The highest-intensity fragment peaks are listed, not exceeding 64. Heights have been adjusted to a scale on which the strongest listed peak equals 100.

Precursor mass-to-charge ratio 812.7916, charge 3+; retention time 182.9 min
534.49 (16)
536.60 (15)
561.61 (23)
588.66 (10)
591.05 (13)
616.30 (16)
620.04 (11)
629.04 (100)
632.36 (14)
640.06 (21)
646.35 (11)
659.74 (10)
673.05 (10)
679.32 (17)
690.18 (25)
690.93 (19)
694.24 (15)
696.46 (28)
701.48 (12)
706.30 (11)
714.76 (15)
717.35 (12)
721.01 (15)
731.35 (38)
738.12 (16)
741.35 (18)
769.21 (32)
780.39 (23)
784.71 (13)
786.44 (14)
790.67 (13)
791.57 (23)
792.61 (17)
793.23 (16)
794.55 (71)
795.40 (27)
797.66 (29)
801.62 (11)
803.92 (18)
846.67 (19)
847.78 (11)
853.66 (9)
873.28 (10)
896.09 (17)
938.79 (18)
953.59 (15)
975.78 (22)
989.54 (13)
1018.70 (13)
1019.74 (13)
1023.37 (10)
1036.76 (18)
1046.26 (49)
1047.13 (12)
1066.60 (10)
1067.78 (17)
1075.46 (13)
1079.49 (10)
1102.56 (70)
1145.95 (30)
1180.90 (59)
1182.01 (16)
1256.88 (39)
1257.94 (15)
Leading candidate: KVPTANLEDVLPLAEDVATILSK (confidence 0.99)
Elemental formula: C109H186N26O36; Explained intensity: 39%; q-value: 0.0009; Precursor neutral mass: 2435.353 Da; Stretches of unproven order: K1-V10, P12-A14, D16-V17, T19-L21
Matched peaks: 534.49 [b10++]; 561.61 [y5]; 591.05 [b11++]; 629.04 [y12++]; 632.36 [y6]; 731.35 [y7 or b14++]; 846.67 [y8]; 847.78 [y8 M+1]; 853.66 [b8 or b16++]; 938.79 [b18++]; 975.78 [y9]; 1067.78 [b10]; 1102.56 [b21++]; 1145.95 [b22++]; 1180.90 [b11]; 1182.01 [b11 M+1]; 1256.88 [y12]; 1257.94 [y12 M+1]

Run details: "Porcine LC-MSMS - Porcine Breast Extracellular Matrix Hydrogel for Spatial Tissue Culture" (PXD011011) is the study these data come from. This sample is of Sus scrofa domesticus origin. Sample conditions: material: decellularized breast fatty tissue extracellular matrix. Digestion was done with trypsin. Mass spectrometer used: LTQ Orbitrap Elite. The fragment scans are low resolution (about ±0.5 m/z).